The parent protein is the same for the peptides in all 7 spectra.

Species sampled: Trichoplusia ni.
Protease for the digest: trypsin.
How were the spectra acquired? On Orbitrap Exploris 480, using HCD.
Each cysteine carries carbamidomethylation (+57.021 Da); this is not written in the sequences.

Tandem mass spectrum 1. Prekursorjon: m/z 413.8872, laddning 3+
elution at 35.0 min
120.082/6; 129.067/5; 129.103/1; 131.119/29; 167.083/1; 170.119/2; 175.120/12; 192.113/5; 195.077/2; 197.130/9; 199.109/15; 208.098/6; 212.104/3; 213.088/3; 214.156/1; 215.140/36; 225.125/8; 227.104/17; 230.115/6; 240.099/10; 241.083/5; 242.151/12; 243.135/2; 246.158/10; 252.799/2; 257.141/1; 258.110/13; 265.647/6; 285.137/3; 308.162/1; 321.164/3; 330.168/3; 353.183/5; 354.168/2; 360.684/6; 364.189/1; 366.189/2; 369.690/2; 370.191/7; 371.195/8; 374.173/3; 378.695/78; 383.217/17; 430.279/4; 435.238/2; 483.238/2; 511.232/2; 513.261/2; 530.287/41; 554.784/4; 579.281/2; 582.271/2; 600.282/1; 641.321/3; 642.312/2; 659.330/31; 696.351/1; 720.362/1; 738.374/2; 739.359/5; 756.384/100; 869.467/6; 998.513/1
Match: LQEIPEFHAR
P(correct): 0.99
Alternatives: none found
Assignments: 120.082: imm(F), 175.120: y(1), 192.113: y(3)++, 199.109: internal PE-CO, 214.156: a(2), 215.140: internal EI-CO, 225.125: b(2)-NH3, 227.104: internal PE, 230.115: internal QE-CO, 240.099: internal QE-H2O, 242.151: b(2), 243.135: internal EI, 246.158: y(2), 257.141: internal FH-CO, 258.110: internal QE, 265.647: y(4)++, 285.137: internal FH, 321.164: y(5)-H2O++, 330.168: y(5)++, 353.183: b(3)-H2O, 354.168: b(3)-NH3, 366.189: y(3)-NH3, 369.690: y(6)-H2O++, 371.195: b(3), 374.173: internal PEF, 378.695: y(6)++, 383.217: y(3), 435.238: y(7)++, 511.232: internal PEFH, 513.261: y(4)-NH3, 530.287: y(4), 554.784: y(9)-H2O++, 582.271: internal PEFHA, 641.321: y(5)-H2O, 659.330: y(5), 738.374: y(6)-H2O, 739.359: y(6)-NH3, 756.384: y(6), 869.467: y(7), 998.513: y(8)

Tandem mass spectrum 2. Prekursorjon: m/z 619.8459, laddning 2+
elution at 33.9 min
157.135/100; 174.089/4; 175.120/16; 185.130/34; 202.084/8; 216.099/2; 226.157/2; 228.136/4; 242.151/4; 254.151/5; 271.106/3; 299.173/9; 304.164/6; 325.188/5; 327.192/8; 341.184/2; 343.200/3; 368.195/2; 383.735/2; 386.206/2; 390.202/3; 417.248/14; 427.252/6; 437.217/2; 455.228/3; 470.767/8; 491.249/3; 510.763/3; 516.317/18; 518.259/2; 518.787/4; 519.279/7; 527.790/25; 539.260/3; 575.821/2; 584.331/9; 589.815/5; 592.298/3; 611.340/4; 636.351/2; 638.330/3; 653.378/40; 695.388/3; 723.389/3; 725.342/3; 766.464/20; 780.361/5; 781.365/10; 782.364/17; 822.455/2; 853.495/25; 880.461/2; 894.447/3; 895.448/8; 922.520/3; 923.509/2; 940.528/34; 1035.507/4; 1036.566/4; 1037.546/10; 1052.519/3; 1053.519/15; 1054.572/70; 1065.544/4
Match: AINSSLHVLER
P(correct): 0.99
Alternatives: none found
Assignments: 157.135: a(2), 174.089: internal NS-CO, 175.120: y(1), 185.130: b(2), 202.084: internal NS, 228.136: internal IN, 299.173: b(3), 304.164: y(2), 327.192: y(5)++, 368.195: b(4)-H2O, 383.735: y(6)++, 386.206: b(4), 417.248: y(3), 427.252: y(7)++, 455.228: b(5)-H2O, 470.767: y(8)++, 516.317: y(4), 518.787: y(9)-H2O++, 519.279: y(9)-NH3++, 527.790: y(9)++, 575.821: y(10)-NH3++, 584.331: y(10)++, 611.340: prec-NH3++, 636.351: y(5)-NH3, 653.378: y(5), 695.388: a(7), 723.389: b(7), 766.464: y(6), 822.455: b(8), 853.495: y(7), 922.520: y(8)-H2O, 923.509: y(8)-NH3, 940.528: y(8), 1036.566: y(9)-H2O, 1037.546: y(9)-NH3, 1054.572: y(9)

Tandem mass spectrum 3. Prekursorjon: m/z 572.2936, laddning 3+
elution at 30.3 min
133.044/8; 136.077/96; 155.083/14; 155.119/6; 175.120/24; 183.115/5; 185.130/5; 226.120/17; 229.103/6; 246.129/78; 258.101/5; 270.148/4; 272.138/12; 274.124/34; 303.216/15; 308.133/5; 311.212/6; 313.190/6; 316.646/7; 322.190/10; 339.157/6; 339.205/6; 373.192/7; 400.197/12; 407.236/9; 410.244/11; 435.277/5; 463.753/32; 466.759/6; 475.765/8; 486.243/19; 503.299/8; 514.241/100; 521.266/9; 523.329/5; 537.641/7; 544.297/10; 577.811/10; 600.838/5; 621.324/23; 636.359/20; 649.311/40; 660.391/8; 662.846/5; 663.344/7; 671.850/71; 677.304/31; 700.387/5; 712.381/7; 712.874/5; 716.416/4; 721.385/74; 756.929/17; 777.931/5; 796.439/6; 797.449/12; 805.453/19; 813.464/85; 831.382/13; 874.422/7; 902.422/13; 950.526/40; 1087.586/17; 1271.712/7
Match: CLVTSLDTATAGHGRR
P(correct): 0.99
Alternatives: none found
Assignments: 133.044: a(1), 175.120: y(1), 246.129: a(2), 274.124: b(2), 373.192: b(3), 463.753: y(9)++, 521.266: y(10)++, 577.811: y(11)++, 621.324: y(12)++, 662.846: y(13)-H2O++, 663.344: y(13)-H2O++ isotope, 671.850: y(13)++, 712.381: y(14)-H2O++, 712.874: y(14)-NH3++, 721.385: y(14)++, 777.931: y(15)++

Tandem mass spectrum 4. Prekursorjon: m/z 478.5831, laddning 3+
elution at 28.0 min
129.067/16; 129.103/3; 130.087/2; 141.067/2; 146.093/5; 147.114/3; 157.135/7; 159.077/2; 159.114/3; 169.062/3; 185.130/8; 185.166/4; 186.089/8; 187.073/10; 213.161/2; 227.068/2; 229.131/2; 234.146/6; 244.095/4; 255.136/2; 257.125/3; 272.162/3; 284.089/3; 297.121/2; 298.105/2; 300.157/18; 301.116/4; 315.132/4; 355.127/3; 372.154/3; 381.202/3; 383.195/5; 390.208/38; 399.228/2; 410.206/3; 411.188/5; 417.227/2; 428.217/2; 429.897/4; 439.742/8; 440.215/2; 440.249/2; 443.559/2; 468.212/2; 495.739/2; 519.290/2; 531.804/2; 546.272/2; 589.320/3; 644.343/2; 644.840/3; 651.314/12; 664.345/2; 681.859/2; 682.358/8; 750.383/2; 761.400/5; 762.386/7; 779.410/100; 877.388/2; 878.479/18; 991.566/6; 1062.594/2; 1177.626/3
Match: AGQDALVPYRESK
P(correct): 0.99
Alternatives: none found
Assignments: 129.067: b(2), 129.103: y(1)-H2O, 130.087: y(1)-NH3, 147.114: y(1), 157.135: internal AL-CO, 159.077: internal DA-CO, 185.130: internal AL, 185.166: internal LV-CO, 186.089: internal GQ, 187.073: internal DA, 213.161: internal LV, 229.131: a(3), 234.146: y(2), 244.095: internal QD, 257.125: b(3), 300.157: internal DAL, 301.116: internal GQD, 315.132: internal QDA, 355.127: b(4)-NH3, 372.154: b(4), 381.202: y(6)-H2O++, 390.208: y(6)++, 399.228: internal DALV, 417.227: internal PYR, 428.217: internal QDAL, 439.742: y(7)++, 519.290: y(4), 531.804: y(9)++, 546.272: internal PYRE, 589.320: y(10)++, 644.343: y(11)-H2O++, 644.840: y(11)-NH3++, 664.345: y(5)-H2O, 681.859: y(12)++, 682.358: y(5), 761.400: y(6)-H2O, 762.386: y(6)-NH3, 779.410: y(6), 878.479: y(7), 991.566: y(8), 1062.594: y(9), 1177.626: y(10)

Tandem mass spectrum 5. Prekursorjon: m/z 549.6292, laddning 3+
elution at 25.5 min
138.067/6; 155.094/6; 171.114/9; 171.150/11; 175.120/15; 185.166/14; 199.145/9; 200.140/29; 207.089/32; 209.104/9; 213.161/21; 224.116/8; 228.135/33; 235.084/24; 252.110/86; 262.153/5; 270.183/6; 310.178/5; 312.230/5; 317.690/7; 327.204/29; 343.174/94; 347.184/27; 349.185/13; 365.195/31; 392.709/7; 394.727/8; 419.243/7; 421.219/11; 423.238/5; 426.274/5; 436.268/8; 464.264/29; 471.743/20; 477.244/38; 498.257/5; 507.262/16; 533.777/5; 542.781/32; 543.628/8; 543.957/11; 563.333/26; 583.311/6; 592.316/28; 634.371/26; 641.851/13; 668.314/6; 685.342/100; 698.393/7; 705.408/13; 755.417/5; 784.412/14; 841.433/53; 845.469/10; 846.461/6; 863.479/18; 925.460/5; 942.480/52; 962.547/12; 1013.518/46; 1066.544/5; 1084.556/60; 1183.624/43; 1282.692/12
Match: HNLVVAATGVHAQSSR
P(correct): 0.99
Alternatives: none found
Assignments: 171.114: internal VA, 171.150: internal VV-CO, 175.120: y(1), 185.166: internal LV-CO, 199.145: internal VV, 200.140: internal NL-CO, 209.104: internal HA, 213.161: internal LV, 224.116: a(2), 228.135: internal NL, 235.084: b(2)-NH3, 252.110: b(2), 262.153: y(2), 270.183: internal VVA, 312.230: internal LVV, 317.690: b(6)++, 327.204: internal NLV, 343.174: y(6)++, 347.184: b(3)-H2O, 349.185: y(3), 365.195: b(3), 392.709: y(7)++, 394.727: b(8)-H2O++, 421.219: y(8)++, 423.238: b(9)-H2O++, 426.274: internal NLVV, 436.268: a(4), 464.264: b(4), 471.743: y(9)++, 477.244: y(4), 498.257: y(10)-H2O++, 507.262: y(10)++, 533.777: y(11)-H2O++, 542.781: y(11)++, 543.628: prec-H2O+++, 543.957: prec-NH3+++, 563.333: b(5), 583.311: y(12)-H2O++, 592.316: y(12)++, 634.371: b(6), 641.851: y(13)++, 668.314: y(6)-NH3, 685.342: y(6), 698.393: y(14)++, 705.408: b(7), 755.417: y(15)++, 784.412: y(7), 841.433: y(8), 845.469: b(9)-H2O, 863.479: b(9), 925.460: y(9)-NH3, 942.480: y(9), 962.547: b(10), 1013.518: y(10), 1066.544: y(11)-H2O, 1084.556: y(11), 1183.624: y(12), 1282.692: y(13)

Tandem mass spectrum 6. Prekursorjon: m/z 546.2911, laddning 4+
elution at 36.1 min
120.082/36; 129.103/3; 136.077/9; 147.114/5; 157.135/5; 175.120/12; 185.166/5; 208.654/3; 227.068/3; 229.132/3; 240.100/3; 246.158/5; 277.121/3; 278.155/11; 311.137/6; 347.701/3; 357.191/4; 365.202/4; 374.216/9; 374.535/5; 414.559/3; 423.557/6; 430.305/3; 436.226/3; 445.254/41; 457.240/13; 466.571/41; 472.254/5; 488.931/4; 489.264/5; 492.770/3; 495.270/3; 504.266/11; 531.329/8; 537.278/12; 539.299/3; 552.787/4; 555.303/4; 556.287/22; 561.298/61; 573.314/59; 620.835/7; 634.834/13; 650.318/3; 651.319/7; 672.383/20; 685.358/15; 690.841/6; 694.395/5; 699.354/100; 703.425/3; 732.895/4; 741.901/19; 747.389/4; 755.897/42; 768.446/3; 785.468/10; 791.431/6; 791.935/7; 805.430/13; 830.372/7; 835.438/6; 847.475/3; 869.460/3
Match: LRSDNERLHFELVQAQAR
P(correct): 0.99
Alternatives: none found
Assignments: 120.082: imm(F), 175.120: y(1), 229.132: y(2)-NH3, 246.158: y(2), 277.121: internal FE, 357.191: y(3)-NH3, 374.216: y(3), 374.535: b(9)+++, 423.557: b(10)+++, 436.226: b(7)++, 445.254: y(4), 457.240: y(15)++++, 466.571: b(11)+++, 472.254: b(4), 492.770: b(8)++, 504.266: b(12)+++, 552.787: b(9)-NH3++, 556.287: y(5)-NH3, 561.298: b(9)++, 573.314: y(5), 634.834: b(10)++, 672.383: y(6), 690.841: b(11)-NH3++, 699.354: b(11)++, 747.389: b(12)-NH3++, 755.897: b(12)++, 768.446: y(7)-NH3, 785.468: y(7), 805.430: b(13)++, 869.460: b(14)++

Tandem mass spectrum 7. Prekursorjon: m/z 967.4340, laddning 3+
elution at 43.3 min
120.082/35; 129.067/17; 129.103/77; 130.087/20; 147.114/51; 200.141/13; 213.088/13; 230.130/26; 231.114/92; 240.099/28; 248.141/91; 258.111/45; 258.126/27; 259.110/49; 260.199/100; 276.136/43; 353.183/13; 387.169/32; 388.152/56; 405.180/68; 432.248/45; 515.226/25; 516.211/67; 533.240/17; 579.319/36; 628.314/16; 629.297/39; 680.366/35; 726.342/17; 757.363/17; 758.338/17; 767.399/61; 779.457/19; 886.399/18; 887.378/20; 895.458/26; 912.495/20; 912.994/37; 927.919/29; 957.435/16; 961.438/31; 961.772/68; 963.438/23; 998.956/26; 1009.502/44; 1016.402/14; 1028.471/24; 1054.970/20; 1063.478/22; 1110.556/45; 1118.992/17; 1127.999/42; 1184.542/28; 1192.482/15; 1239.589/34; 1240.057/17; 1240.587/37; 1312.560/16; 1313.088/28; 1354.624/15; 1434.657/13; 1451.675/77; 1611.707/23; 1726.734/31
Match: QFEQLEEAAKDCPDETNQSTFGDIK
P(correct): 0.99
Alternatives: none found
Assignments: 120.082: imm(F), 129.103: y(1)-H2O, 130.087: y(1)-NH3, 147.114: y(1), 200.141: internal AK, 213.088: internal PD, 240.099: internal EQ-H2O, 248.141: a(2), 258.111: internal EQ, 258.126: b(2)-H2O, 259.110: b(2)-NH3, 260.199: y(2), 276.136: b(2), 387.169: b(3)-H2O, 388.152: b(3)-NH3, 405.180: b(3), 432.248: y(4), 515.226: b(4)-H2O, 516.211: b(4)-NH3, 533.240: b(4), 579.319: y(5), 628.314: b(5)-H2O, 629.297: b(5)-NH3, 680.366: y(6), 726.342: y(13)++, 757.363: b(6)-H2O, 758.338: b(6)-NH3, 767.399: y(7), 886.399: b(7)-H2O, 887.378: b(7)-NH3, 895.458: y(8), 927.919: y(16)++, 957.435: b(8)-H2O, 961.438: prec-H2O+++, 961.772: prec-NH3+++, 963.438: y(17)++, 998.956: y(18)++, 1009.502: y(9), 1028.471: b(9)-H2O, 1054.970: y(19)-NH3++, 1063.478: y(19)++, 1110.556: y(10), 1118.992: y(20)-H2O++, 1127.999: y(20)++, 1184.542: y(21)++, 1239.589: y(11), 1240.057: y(22)-NH3++, 1240.587: y(11) isotope, 1312.560: b(23)-NH3++, 1313.088: y(23)++, 1354.624: y(12), 1434.657: y(13)-NH3, 1451.675: y(13), 1611.707: y(14), 1726.734: y(15)

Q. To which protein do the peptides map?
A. Kinesin-like protein KIF20B isoform X1 (LOC113499871, A0A7E5W7P1).

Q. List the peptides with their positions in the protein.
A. CLVTSLDTATAGHGRR (81-96), HNLVVAATGVHAQSSR (305-320), AINSSLHVLER (369-379), AGQDALVPYRESK (390-402), LRSDNERLHFELVQAQAR (478-495), LQEIPEFHAR (900-909), QFEQLEEAAKDCPDETNQSTFGDIK (1022-1046).

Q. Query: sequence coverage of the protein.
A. Residue count: 109 covered of 1462 total (7%).